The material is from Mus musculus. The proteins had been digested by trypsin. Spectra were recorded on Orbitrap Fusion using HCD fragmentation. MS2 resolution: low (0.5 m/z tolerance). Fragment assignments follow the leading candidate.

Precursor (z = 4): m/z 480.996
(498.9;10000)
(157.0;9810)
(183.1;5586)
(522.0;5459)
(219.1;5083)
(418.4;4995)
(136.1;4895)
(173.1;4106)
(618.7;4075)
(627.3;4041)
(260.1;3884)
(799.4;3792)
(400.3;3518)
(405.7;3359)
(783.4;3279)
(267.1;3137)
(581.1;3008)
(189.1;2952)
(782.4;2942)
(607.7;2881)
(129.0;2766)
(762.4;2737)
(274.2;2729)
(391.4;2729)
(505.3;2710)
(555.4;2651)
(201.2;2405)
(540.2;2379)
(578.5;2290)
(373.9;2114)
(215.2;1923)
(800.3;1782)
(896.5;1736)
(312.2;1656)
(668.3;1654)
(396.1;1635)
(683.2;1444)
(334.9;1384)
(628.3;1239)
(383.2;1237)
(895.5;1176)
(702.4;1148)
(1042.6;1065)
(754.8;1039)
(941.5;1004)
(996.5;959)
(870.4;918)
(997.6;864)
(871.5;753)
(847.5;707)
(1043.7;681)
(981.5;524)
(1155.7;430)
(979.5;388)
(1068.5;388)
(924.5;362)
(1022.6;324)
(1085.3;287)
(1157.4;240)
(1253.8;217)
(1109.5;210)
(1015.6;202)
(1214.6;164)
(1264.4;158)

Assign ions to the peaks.
136.1 -> imm Y, 157.0 -> y1-H2O, 267.1 -> a2, 274.2 -> y2, 334.9 -> y5 2+ or b6 2+, 396.1 -> b3, 498.9 -> y8 2+, 540.2 -> b5, 555.4 -> y9 2+, 627.3 -> y11 2+ or b12 2+, 668.3 -> y5 or b6, 782.4 -> y6, 895.5 -> y7, 979.5 -> y8-NH3, 996.5 -> y8, 1109.5 -> y9

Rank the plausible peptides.
1. YMTSGQGSLTLNHKEVR 99%

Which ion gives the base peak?
m/z: 498.9 | Ion: y8 2+ | Description: the last 8 residues (TLNHKEVR), charge 2+

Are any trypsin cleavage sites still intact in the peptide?
Missed cleavage count: 1; located after K14.

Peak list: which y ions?
y2, y6, y7, y8 and y9.